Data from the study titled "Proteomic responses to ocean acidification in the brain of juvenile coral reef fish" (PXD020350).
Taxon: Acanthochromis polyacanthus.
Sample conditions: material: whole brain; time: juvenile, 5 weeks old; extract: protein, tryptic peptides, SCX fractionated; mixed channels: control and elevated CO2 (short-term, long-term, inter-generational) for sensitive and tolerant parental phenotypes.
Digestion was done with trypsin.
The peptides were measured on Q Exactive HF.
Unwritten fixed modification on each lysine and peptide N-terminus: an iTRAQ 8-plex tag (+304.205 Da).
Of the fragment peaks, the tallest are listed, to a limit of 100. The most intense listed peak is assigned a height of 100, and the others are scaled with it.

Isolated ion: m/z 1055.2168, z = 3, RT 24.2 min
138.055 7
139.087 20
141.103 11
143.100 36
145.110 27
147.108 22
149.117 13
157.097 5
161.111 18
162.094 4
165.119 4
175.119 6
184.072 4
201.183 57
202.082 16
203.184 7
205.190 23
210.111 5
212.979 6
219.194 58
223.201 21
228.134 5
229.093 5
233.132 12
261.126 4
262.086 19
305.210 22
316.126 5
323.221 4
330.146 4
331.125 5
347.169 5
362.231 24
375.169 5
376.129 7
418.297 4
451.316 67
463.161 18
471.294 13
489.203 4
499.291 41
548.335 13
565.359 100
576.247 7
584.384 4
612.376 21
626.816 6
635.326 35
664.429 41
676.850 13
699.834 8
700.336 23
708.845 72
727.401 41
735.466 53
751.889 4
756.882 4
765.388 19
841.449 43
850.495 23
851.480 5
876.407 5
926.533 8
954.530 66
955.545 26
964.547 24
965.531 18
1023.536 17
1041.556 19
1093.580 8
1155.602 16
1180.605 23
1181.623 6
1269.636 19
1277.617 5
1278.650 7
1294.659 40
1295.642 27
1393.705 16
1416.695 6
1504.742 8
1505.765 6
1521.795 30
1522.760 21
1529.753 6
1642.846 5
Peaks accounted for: 451.316 -> y1 +K; 565.359 -> y2 +N; 664.429 -> y3 +V; 735.466 -> y4 +A; 850.495 -> y5 +D; 964.547 -> y6 +N; 1093.580 -> y7 +E; 1180.605 -> y8 +S; 1294.659 -> y9 +N; 1393.705 -> y10 +V; 1521.795 -> y12 +GA; 362.231 -> b1 +G; 499.291 -> b2 +H; 612.376 -> b3 +L; 727.401 -> b4 +D; 841.449 -> b5 +N; 954.530 -> b6 +I; 1041.556 -> b7 +S; 1155.602 -> b8 +N; 1269.636 -> b9 +N; 635.326 -> b9^2; 1416.695 -> b10 +M[Oxidation]; 708.845 -> b10^2; 1529.753 -> b11 +L; 765.388 -> b11^2; 1642.846 -> b12 +I; 548.335 -> y2-NH3; 1277.617 -> y9-NH3; 1504.742 -> y12-NH3; 1023.536 -> b7-H2O; 626.816 -> b9-NH3^2; 699.834 -> b10-H2O^2; 700.336 -> b10-NH3^2; 756.882 -> b11-NH3^2; 471.294 -> a2; 584.384 -> a3; 926.533 -> a6; 184.072 -> internal SN-H2O; 202.082 -> internal SN; 228.134 -> internal NI; 229.093 -> internal NN; 233.132 -> internal M[Oxidation]L-CO; 261.126 -> internal M[Oxidation]L; 262.086 -> internal NM[Oxidation]; 316.126 -> internal SNN; 331.125 -> internal NSE; 375.169 -> internal NM[Oxidation]L; 376.129 -> internal NNM[Oxidation]; 463.161 -> internal SNNM[Oxidation]; 305.210 -> whole tag
Leading candidate: GHLDNISNNM[Oxidation]LIGAVNSENDAVNK (99%)
Modified residues: oxidation on M10; Molecular formula: C118[13C]14H219N39[15N]2O46S; Calculated monoisotopic mass: 3162.6189 Da; Explained intensity: 68%; Cleavages seen: 22 of 23; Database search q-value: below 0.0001; Residues the ladder does not order: G13-A14